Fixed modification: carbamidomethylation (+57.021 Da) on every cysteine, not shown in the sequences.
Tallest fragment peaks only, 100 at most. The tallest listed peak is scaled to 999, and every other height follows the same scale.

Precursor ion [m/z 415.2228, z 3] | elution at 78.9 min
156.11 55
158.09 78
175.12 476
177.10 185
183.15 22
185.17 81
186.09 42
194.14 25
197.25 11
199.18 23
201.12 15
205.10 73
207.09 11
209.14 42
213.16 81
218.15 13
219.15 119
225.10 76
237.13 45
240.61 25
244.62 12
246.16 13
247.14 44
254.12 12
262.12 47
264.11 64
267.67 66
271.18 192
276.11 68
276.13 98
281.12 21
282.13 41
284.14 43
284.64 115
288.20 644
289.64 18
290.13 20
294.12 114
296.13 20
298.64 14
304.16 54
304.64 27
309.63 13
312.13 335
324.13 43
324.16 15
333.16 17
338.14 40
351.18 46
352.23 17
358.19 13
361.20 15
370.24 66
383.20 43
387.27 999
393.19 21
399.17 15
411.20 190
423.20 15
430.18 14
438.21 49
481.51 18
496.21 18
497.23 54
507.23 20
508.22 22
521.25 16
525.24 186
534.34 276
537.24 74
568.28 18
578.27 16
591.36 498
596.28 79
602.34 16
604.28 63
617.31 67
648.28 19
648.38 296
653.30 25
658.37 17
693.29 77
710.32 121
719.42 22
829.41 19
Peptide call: SSHVNAGGFVLR, probability 0.99
Theoretical neutral mass: 1242.6469 Da
Mass error: -0.3 ppm
Matched intensity: 83%
Backbone bonds with an ion: 9 of 11
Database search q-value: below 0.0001
Source protein: Glutaminase-asparaginase (ansB, Q9I407)
Protein positions: 305-316
Order not shown by the fragments: S1-H3
Annotation: y1-NH3 = 158.09, y1 = 175.12, int. GF-CO = 177.10, int. VL-CO = 185.17, int. NA = 186.09, y3++ = 194.14, int. GF = 205.10, int. SH-H2O = 207.09, int. HV-CO = 209.14, int. VL = 213.16, int. FV-CO = 219.15, int. SH = 225.10, int. HV = 237.13, int. FV = 247.14, b5-H2O++ = 254.12, int. GGF = 262.12, y4++ = 267.67, y2-NH3 = 271.18, a3 = 284.14, y2 = 288.20, b6-H2O++ = 289.64, b6-NH3++ = 290.13, b3-H2O = 294.12, b6++ = 298.64, int. GFV = 304.16, b3 = 312.13, int. SHV = 324.16, int. HVN = 351.18, y3-NH3 = 370.24, a4 = 383.20, y3 = 387.27, b4-H2O = 393.19, b4 = 411.20, int. SHVN = 438.21, b5-H2O = 507.23, b5-NH3 = 508.22, b5 = 525.24, y4 = 534.34, a6 = 568.28, b6-H2O = 578.27, y5 = 591.36, b6 = 596.28, y6 = 648.38, b7 = 653.30, b8-NH3 = 693.29, b8 = 710.32, y7 = 719.42

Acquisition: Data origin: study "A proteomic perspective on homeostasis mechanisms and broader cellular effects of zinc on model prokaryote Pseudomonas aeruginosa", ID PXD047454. The sample was sourced from Pseudomonas aeruginosa PAO1. Cleavage enzyme: trypsin. The mass spectrometer used for acquisition was Q Exactive.